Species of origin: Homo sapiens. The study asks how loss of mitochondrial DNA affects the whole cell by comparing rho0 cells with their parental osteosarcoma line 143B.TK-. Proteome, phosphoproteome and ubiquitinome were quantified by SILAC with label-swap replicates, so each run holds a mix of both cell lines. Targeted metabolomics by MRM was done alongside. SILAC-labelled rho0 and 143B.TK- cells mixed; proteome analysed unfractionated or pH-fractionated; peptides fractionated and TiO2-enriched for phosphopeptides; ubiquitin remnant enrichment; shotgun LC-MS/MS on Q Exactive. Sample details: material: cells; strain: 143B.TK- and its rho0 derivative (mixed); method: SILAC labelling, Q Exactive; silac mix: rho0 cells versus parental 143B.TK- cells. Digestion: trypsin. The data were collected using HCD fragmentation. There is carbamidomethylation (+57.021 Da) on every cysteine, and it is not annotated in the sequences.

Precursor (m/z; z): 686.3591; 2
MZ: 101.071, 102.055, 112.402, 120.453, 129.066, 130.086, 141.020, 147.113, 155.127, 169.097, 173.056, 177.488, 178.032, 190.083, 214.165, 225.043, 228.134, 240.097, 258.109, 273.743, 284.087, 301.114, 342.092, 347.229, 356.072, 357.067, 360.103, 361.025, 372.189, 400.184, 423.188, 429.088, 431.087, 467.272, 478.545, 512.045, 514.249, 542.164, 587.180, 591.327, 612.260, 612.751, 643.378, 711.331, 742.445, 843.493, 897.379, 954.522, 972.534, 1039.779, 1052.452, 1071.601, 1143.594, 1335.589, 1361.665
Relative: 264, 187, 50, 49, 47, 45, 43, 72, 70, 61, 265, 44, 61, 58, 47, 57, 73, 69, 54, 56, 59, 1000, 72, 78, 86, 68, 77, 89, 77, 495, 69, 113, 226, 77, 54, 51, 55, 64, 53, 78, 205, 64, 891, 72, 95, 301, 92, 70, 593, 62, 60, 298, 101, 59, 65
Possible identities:
* (carb)-EQVETVPQATVK: 99%
Molecular formula: C58H98N16O22; Monoisotopic mass: 1370.7042 Da; Intensity explained: 68%; Protein's organism: Homo sapiens; Precursor neutral mass: 1370.704 Da
Fragment matches:
101.071  Imm-Q
102.055  Imm-E
130.086  y1-NH3
147.113  y1
173.056  b1
228.134  internal QV
284.087  b2-NH3
301.114  b2
347.229  y3
372.189  a3
400.184  b3
591.327  y11-H2O 2+
612.260  b5-H2O
643.378  y6
711.331  b6-H2O
742.445  y7
843.493  y8
954.522  y9-H2O
972.534  y9
1071.601  y10